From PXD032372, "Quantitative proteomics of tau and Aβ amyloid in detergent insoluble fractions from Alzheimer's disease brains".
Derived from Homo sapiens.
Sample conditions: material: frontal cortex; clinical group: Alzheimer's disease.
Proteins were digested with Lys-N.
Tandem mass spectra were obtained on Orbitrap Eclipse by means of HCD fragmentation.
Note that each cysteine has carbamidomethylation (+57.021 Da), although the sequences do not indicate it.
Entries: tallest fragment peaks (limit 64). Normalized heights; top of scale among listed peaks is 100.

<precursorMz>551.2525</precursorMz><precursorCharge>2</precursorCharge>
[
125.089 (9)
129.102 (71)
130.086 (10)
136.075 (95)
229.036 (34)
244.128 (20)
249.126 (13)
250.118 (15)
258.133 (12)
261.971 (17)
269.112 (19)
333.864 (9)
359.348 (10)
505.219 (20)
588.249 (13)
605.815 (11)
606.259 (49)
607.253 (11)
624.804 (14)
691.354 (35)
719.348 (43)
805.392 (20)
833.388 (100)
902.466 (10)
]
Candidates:
* RSTCTINYS, probability 0.99
Modified residues: only the fixed ones
Elemental formula: C44H72N14O17S
Share of listed intensity explained: 60%
Bonds covered: 4 of 8
Protein match: Alpha-aminoadipic semialdehyde dehydrogenase (ALDH7A1, P49419)
Location: 519-527
Protein's organism: Homo sapiens
Order not shown by the fragments: R1-C4, Y8-S9
Fragment ions: 136.08 = imm Y, 269.11 = y(2), 505.22 = b(4), 588.25 = b(5)-H2O, 606.26 = b(5), 691.35 = a(6), 719.35 = b(6), 805.39 = a(7), 833.39 = b(7)